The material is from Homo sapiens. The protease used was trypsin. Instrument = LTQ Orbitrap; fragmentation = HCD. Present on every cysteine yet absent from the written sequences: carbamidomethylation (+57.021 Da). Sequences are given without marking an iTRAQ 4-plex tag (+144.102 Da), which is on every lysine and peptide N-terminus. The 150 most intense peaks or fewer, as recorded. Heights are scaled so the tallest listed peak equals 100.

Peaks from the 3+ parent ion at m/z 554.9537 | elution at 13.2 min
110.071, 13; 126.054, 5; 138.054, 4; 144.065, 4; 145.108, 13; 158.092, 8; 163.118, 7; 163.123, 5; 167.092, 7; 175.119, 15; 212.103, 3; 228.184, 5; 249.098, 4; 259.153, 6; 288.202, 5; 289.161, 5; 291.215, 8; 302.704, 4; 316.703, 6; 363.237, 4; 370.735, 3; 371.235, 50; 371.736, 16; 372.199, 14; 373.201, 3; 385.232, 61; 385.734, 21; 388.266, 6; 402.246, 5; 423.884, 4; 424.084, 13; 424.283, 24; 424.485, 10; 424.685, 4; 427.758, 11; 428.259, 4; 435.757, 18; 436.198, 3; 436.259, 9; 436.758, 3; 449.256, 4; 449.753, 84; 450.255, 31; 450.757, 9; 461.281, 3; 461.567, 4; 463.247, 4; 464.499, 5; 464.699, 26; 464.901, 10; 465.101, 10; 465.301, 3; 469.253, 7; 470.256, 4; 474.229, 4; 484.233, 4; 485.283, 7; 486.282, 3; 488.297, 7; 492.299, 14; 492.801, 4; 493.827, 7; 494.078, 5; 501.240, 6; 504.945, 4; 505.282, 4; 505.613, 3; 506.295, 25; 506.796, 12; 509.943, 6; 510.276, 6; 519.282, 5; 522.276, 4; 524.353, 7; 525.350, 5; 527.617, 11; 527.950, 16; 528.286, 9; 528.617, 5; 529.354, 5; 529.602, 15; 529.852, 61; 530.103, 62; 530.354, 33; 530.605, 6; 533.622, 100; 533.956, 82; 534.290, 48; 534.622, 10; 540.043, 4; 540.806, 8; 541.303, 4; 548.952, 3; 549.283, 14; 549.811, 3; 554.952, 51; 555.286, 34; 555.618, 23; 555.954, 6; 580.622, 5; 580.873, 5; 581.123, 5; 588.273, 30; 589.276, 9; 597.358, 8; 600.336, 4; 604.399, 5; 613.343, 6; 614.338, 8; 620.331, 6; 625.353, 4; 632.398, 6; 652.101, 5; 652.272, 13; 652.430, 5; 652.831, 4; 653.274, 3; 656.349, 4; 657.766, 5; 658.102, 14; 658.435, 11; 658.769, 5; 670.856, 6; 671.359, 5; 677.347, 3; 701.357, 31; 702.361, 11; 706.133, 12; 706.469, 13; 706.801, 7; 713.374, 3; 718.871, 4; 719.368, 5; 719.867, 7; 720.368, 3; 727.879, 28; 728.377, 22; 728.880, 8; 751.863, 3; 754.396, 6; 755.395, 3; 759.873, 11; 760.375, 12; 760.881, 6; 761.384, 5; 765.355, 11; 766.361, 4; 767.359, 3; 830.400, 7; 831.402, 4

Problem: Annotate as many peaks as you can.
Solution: y1 175.12, y2 289.16, y3 436.20, y5 652.27, y6 765.36, b1 259.15, b3 632.40, b3^2 316.70, b4^2 385.23, b5^2 449.75, b6^2 506.30, b7^2 549.81, b8^2 614.34, y1-NH3 158.09, y3-CH4SO 372.20, y4-CH4SO 501.24, y5-CH4SO 588.27, y6-CH4SO 701.36, y7-CH4SO 830.40, b7-H2O^2 540.81, a3 604.40, prec-CH4SO^3 533.62, prec-H2O^3 548.95, prec-NH3^3 549.28, prec^3 554.95, imm H 110.07, tag ion 145.11, y3-CH4SO 13C 373.20, b4^2 13C 385.73, b5^2 13C 450.26, b5^2 13C2 450.76, b6^2 13C 506.80, prec-CH4SO^3 13C 533.96, prec-CH4SO^3 13C2 534.29, prec-CH4SO^3 13C3 534.62, b7-H2O^2 13C 541.30, prec^3 13C 555.29, prec^3 13C2 555.62, prec^3 13C3 555.95, y5-CH4SO 13C 589.28, y5 13C 653.27, y6-CH4SO 13C 702.36, y6 13C 766.36, y6 13C2 767.36, y7-CH4SO 13C 831.40

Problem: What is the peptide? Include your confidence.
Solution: NTKHEISEM[Oxidation]NR
Certainty: 99%

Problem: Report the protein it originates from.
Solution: Keratin, type II cytoskeletal 5 (KRT5, P13647), residues 381 to 391.

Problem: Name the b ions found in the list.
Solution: b1, b3, b4, b5, b6, b7 and b8.